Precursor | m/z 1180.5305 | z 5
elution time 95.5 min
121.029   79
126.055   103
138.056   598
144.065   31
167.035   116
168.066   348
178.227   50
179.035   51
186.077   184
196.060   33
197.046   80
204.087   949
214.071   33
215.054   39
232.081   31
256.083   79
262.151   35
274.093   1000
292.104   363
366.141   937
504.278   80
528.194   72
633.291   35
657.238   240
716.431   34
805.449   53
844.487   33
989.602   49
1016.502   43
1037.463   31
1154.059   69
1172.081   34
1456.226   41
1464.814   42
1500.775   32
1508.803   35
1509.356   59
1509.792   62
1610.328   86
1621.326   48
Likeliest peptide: unknown

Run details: Sample organism: Mus musculus. Sample details: strain: MIN6; material: small extracellular vesicles from beta cells. The sample was digested using trypsin. Instrument and fragmentation method: Orbitrap Fusion Lumos, HCD.